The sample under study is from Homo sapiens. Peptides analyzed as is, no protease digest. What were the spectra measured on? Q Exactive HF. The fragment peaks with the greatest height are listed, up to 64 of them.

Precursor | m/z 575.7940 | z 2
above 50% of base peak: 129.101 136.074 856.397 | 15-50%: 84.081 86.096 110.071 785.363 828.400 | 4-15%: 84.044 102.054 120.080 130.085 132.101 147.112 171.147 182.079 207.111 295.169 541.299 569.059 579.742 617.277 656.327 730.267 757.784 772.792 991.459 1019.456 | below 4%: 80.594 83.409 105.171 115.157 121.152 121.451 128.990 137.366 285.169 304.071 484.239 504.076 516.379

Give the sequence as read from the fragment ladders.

A precursor at m/z 575.7940 with charge 2+ means a neutral mass of 1149.573 Da.

In the b series, reading runs from the N-terminus and begins at a proton (1.007):
b2 285.169: +284.162 = possibly Q + R
b4 541.299: +256.130 = maybe Q + Q
b5 656.327: +115.028 = D
b6 785.363: +129.036 = E
b7 856.397: +71.034 = A
b8 1019.456: +163.059 = Y
From the final b ion to the whole peptide (MH+ minus water): 113.11 = L/I

Together the steps give {284.162}{256.130}DEAYL, with each open stretch written as its mass. L stands for leucine or isoleucine, which have the same mass.

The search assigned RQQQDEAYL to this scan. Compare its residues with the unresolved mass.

RQ weighs 284.160, for the gap of 284.162.
QQ weighs 256.117, for the gap of 256.130.
Peptide mass: 1149.541 Da (calculated).

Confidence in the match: 99%
Peak assignments: 84.044 imm(E-H2O) | 86.096 imm(L/I) | 102.054 imm(E) | 132.101 y1 | 136.074 imm(Y) | 285.169 b2 | 295.169 y2 | 541.299 b4 | 656.327 b5 | 785.363 b6 | 828.400 a7 | 856.397 b7 | 991.459 a8 | 1019.456 b8